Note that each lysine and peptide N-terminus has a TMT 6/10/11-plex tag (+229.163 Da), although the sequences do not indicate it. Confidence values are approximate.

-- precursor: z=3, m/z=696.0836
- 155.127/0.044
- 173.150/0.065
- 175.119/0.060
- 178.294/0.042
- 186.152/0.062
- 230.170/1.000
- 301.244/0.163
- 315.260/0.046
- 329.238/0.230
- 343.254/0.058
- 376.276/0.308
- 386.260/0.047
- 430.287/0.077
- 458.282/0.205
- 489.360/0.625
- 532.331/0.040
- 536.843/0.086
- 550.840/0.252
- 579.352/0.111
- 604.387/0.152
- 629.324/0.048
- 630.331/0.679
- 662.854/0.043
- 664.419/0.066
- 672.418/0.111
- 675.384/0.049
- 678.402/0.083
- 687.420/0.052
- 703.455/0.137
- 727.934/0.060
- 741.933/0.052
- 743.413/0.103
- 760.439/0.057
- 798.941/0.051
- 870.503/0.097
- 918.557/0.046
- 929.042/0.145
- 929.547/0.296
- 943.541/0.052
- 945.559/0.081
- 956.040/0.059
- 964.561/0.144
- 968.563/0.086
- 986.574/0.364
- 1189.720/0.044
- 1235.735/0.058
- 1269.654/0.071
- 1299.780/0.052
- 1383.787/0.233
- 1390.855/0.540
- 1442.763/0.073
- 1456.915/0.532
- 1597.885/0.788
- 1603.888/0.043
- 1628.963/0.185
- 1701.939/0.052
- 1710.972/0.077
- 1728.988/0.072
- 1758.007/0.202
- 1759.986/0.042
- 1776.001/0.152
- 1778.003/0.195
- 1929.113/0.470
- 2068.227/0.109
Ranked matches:
1) VEGDLKGPEVDLK - 45%
2) VEGDLKGPEVDIK - 45%
3) LDGDLKGPEVDLK - 10%
Precursor neutral mass: 2085.229 Da
Annotated peaks for the leading candidate:
- 376.276: y(1) +K
- 489.360: y(2) +L
- 604.387: y(3) +D
- 703.455: y(4) +V
- 929.547: y(6) +PE
- 986.574: y(7) +G
- 672.418: y(8)++ +K
- 1456.915: y(9) +L
- 1628.963: y(11) +GD
- 1758.007: y(12) +E
- 329.238: b(1) +V
- 458.282: b(2) +E
- 630.331: b(4) +GD
- 743.413: b(5) +L
- 550.840: b(6)++ +K
- 579.352: b(7)++ +G
- 1383.787: b(9) +PE
- 741.933: b(10)++ +V
- 1597.885: b(11) +D
- 1710.972: b(12) +L
- 968.563: y(7)-H2O
- 870.503: y(12)-H2O++
- 301.244: a(1)
- 430.287: a(2)
- 230.170: cleaved tag

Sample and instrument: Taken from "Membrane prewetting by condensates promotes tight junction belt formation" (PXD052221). Organism of origin: Canis lupus familiaris. Experimental condition: strain: MDCK-II. Digestion of the proteins employed trypsin. Mass spectrometer used: Orbitrap Fusion Lumos.